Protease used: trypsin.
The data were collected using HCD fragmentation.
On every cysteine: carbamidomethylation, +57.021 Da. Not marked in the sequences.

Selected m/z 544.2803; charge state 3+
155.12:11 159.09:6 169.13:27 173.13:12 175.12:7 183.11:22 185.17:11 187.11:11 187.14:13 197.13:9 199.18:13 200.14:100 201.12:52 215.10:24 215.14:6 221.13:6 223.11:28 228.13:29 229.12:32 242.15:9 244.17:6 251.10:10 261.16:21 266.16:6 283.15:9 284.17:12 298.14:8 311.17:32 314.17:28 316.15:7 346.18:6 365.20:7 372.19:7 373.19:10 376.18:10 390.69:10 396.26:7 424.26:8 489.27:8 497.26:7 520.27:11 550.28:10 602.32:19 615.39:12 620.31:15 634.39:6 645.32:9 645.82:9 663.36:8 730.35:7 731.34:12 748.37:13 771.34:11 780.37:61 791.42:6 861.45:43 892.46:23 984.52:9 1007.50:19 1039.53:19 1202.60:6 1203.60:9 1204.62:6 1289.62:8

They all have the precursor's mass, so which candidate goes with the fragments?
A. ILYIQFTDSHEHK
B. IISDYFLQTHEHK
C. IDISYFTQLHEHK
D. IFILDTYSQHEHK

Which one? C, IDISYFTQLHEHK.

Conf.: 99%
Fragment annotation:
201.12: a2
229.12: b2
892.46: y7
1039.53: y8
284.17: y2
520.27: y8^2+
550.28: y4
645.82: y10^2+ M+1
645.32: y10^2+
1203.60: y9 M+1
663.36: y5
1289.62: y10
1202.60: y9
791.42: y6
266.16: y2-18
Looks chimeric with: VDVIPVNLPGEHGQR (3+, m/z 543.96): y1 175.12, b2 215.10, b3 314.17, y4 497.26, y7 780.37, y9 1007.50